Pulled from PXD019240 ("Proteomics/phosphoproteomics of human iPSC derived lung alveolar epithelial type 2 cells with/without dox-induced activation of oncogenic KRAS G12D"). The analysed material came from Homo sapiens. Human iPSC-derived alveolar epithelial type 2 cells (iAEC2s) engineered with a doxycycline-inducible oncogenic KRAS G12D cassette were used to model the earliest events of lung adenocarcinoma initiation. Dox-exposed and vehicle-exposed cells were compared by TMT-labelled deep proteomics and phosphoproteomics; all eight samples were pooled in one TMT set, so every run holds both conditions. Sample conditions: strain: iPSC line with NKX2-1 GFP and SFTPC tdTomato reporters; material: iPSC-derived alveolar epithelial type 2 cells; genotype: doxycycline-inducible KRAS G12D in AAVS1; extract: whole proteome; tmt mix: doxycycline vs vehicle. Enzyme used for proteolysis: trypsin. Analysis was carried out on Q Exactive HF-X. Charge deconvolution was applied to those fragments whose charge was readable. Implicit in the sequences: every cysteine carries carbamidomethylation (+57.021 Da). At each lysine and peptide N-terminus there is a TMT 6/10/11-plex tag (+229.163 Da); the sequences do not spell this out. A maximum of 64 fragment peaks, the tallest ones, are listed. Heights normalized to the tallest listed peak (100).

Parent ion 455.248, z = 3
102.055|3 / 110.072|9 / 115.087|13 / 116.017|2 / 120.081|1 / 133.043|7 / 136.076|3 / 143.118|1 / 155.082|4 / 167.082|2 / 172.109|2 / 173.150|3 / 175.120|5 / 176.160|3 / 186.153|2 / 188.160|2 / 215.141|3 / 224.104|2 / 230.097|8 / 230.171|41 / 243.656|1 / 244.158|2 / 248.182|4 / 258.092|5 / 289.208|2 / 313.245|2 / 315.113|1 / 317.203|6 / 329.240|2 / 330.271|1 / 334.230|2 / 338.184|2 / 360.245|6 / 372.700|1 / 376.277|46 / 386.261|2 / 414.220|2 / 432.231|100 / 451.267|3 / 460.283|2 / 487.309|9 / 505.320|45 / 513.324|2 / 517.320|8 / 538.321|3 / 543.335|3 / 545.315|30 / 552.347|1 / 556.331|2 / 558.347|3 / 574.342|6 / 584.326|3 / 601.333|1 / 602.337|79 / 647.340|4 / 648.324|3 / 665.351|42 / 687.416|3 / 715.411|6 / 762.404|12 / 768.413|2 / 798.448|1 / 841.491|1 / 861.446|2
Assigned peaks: {"102.055": "imm. E", "133.043": "imm. C(cam)", "155.082": "internal-GP", "230.097": "internal-PC-CO", "230.171": "tag ion", "244.158": "y2-H2O++", "258.092": "internal-PC", "289.208": "a1", "315.113": "internal-GPC", "317.203": "b1", "372.700": "y4-H2O++", "376.277": "y1", "414.220": "b2-H2O", "432.231": "b2", "487.309": "y2-H2O", "505.320": "y2", "517.320": "a3", "545.315": "b3", "574.342": "a4", "584.326": "b4-H2O", "602.337": "b4", "647.340": "y3-H2O", "648.324": "y3-NH3", "665.351": "y3", "762.404": "y4"}
Candidates: {"SDLGPCEK": "99%"}
Modifications: only the fixed ones; Chemical formula: C52[13C]8H100N12[15N]2O19S; Calculated mass: 1362.7219 Da; Matched intensity: 81%; Bond coverage: 7 of 7; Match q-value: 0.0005; From protein: Luc7-like protein 3 (LUC7L3, O95232); Protein positions: 53-60; Protein's organism: Homo sapiens; Observed mass: 1362.722 Da; Order taken from the database: none